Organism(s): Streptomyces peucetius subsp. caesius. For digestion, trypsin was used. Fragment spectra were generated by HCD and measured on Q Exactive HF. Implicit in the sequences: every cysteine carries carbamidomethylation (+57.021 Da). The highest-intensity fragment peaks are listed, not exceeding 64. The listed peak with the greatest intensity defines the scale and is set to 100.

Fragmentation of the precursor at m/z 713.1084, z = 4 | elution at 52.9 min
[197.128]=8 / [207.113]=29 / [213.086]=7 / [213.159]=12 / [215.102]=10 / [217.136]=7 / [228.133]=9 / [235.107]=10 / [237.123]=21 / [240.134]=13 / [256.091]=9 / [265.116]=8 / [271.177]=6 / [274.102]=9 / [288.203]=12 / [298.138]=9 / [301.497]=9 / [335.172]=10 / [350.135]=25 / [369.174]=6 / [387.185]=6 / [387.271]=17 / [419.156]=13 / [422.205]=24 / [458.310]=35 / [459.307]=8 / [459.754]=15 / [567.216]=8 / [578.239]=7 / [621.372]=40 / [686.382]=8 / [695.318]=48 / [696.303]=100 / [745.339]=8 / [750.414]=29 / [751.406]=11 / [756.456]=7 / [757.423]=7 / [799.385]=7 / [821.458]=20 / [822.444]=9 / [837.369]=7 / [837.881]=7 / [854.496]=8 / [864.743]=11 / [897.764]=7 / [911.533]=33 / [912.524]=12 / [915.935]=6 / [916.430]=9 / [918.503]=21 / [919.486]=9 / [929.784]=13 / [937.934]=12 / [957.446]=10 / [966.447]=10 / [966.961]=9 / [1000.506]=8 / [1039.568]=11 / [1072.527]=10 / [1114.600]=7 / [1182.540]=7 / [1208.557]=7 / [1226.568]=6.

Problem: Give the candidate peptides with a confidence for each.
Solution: AYDVEKPDEQWRAELTPAEYAVLR (secure)

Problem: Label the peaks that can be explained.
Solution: 207.113 [a2] | 235.107 [b2] | 271.177 [y2-NH3] | 288.203 [y2] | 298.138 [internal PAE] | 350.135 [b3] | 387.271 [y3] | 458.310 [y4] | 459.754 [y8++] | 578.239 [b5] | 621.372 [y5] | 750.414 [y6] | 821.458 [y7] | 915.935 [b15++] | 916.430 [b15++ 13C] | 918.503 [y8] | 957.446 [b16-H2O++] | 966.447 [b16++] | 1072.527 [y18++]